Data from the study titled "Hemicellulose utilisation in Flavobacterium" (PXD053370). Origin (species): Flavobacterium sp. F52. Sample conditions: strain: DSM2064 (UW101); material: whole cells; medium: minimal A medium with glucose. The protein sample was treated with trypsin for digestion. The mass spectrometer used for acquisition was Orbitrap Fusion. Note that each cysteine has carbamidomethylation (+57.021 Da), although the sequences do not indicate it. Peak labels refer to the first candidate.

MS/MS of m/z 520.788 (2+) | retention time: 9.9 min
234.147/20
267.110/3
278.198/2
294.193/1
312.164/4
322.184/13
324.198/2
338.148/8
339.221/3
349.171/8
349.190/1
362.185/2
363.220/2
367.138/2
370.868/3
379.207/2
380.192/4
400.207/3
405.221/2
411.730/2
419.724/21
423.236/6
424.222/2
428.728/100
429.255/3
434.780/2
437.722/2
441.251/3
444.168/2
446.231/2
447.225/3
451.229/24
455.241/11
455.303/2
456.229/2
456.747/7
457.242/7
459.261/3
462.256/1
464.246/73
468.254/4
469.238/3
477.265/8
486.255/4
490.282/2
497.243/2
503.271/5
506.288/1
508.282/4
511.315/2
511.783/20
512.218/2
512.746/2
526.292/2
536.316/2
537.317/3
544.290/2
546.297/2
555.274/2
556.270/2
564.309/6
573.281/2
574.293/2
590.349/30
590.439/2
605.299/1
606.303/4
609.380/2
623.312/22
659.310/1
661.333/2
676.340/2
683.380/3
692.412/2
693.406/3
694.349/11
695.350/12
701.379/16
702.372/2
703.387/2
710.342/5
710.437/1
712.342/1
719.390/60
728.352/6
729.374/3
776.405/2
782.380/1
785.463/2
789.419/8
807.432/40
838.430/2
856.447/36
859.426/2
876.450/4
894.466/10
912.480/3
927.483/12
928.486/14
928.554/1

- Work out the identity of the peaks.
    234.147 y2+
  349.171 y3+
  477.265 y4+
  590.349 y5+
  719.390 y6+
  856.447 y7+
  428.728 y7++
  927.483 y8+
  464.246 y8++
  322.184 b3+
  451.229 b4+
  564.309 b5+
  692.412 b6+
  807.432 b7+
  894.466 b8+
  701.379 y6-H2O+
  702.372 y6-NH3+
  838.430 y7-H2O+
  419.724 y7-H2O++
  455.241 y8-H2O++
  546.297 b5-H2O+
  789.419 b7-H2O+
  876.450 b8-H2O+
  294.193 a3+
  423.236 a4+
  536.316 a5+
  511.783 precursor-H2O++
  380.192 int HEL
  486.255 int ELKD
  928.486 y8+ isotope

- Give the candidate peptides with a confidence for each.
  IAHELKDSK
Conf.: confident

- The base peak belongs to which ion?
  Peak at m/z 428.728, assigned y7++: the last 7 residues (HELKDSK), charge 2+.

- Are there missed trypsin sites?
  Cleavage was missed after K6, for a total of 1.